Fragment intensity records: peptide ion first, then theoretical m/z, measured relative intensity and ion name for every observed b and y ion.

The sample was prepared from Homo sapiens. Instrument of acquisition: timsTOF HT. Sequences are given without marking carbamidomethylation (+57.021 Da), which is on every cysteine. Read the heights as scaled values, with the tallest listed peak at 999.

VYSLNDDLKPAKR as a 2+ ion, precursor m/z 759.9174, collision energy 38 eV
471.304 506 y4
599.399 999 y5
692.325 779 b6
712.483 350 y6
807.352 480 b7
827.510 597 y7
942.537 415 y8
1056.580 467 y9
1256.696 947 y11
1344.716 856 b12

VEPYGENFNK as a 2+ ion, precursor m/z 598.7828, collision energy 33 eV
229.118 476 b2
261.156 321 y2
326.171 95 b3
408.224 135 y3
489.234 115 b4
522.267 284 y4
651.310 207 y5
708.331 543 y6
871.394 443 y7
968.447 999 y8
1097.490 142 y9

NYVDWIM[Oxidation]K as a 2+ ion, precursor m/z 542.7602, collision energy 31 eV
278.114 106 b2
294.148 437 y2
377.182 294 b3
407.232 585 y3
492.209 185 b4
593.312 559 y4
708.339 999 y5
791.372 111 b6
807.407 614 y6
970.470 231 y7

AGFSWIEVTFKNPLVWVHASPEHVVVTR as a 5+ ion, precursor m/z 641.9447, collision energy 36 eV
375.235 663 y3
468.767 904 y8^2
474.303 689 y4
512.283 999 y9^2
549.246 241 b5
573.372 267 y5
616.331 913 y11^2
710.431 336 y6
839.473 413 y7
864.981 740 y15^2
913.507 396 y16^2
936.526 301 y8
970.529 758 y17^2
1023.558 491 y9
1094.595 439 y10
1231.654 215 y11

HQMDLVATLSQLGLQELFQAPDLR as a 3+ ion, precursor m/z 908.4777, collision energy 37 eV
288.203 783 y2
500.283 999 y4
505.260 425 b9^2
548.776 641 b10^2
571.320 336 y5
608.820 529 y10^2
612.806 574 b11^2
625.276 209 b5
669.348 775 b12^2
697.858 268 b13^2
699.378 671 y6
724.345 738 b6
754.401 313 b14^2
795.382 500 b7
814.444 858 y14^2
818.430 388 b15^2
846.447 567 y7
882.951 507 b16^2
896.429 358 b8
939.493 410 b17^2
959.531 283 y8
965.026 559 y17^2
1009.514 350 b9
1077.057 432 b19^2
1088.573 768 y9
1096.546 291 b10
1112.575 395 b20^2
1216.632 373 y10
1329.716 358 y11
1386.738 373 y12
1394.710 447 b13
1507.794 239 b14

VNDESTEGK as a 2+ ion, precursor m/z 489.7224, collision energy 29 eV
333.177 651 y3
434.225 584 y4
521.257 730 y5
650.299 752 y6
765.326 864 y7
879.369 999 y8

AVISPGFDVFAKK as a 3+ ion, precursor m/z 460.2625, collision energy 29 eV
346.245 637 y3
504.779 833 y9^2
548.295 999 y10^2
592.382 411 y5
854.477 284 y7
911.499 441 y8
1008.551 813 y9

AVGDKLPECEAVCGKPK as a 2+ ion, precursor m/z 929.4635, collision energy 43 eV
343.161 367 b4
471.256 625 b5
584.340 999 b6
688.381 331 y6
810.436 273 b8
888.461 216 y8
1048.491 359 y9
1269.614 280 b12
1274.587 302 y11
1429.645 237 b13
1486.667 223 b14

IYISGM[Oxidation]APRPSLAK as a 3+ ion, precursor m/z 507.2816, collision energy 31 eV
218.150 398 y2
277.155 876 b2
331.234 297 y3
384.740 514 y7^2
418.266 362 y4
420.259 999 y8^2
493.776 521 y9^2
515.319 253 y5
522.287 521 y10^2
534.292 572 b5
565.803 695 y11^2
622.345 543 y12^2
671.420 500 y6
703.877 369 y13^2
768.473 500 y7
839.510 232 y8
986.545 434 y9
1043.567 319 y10
1130.599 724 y11

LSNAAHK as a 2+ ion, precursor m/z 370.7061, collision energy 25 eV
284.172 517 y2
355.209 380 y3
426.246 238 y4
540.289 609 y5
594.299 294 b6
627.321 999 y6

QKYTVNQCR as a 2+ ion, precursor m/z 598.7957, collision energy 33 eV
257.161 999 b2
335.150 825 y2
420.224 321 b3
463.208 275 y3
577.251 596 y4
676.320 477 y5
777.367 477 y6
940.431 394 y7

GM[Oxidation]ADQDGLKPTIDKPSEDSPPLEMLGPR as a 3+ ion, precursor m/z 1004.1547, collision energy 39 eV
272.172 833 y2
329.193 441 y3
505.279 483 y9^2
519.187 266 b5
573.318 433 y5
634.214 516 b6
691.235 458 b7
743.864 383 b14^2
762.872 999 y14^2
804.319 566 b8
884.433 774 y16^2
900.428 691 b17^2
932.414 491 b9
957.941 541 b18^2
1001.457 283 b19^2
1009.550 266 y9
1040.025 641 y19^2
1096.582 366 y10
1211.609 266 y11

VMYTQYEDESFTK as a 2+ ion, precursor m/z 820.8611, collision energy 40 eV
248.160 999 y2
394.180 619 b3
482.261 630 y4
623.286 369 b5
726.330 404 y6
855.373 523 y7
1018.436 880 y8
1146.495 404 y9
1247.543 595 y10
1410.606 523 y11

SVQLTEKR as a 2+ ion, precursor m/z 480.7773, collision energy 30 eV
303.214 374 y2
315.166 999 b3
432.257 402 y3
533.304 625 y4
646.388 719 y5
774.447 848 y6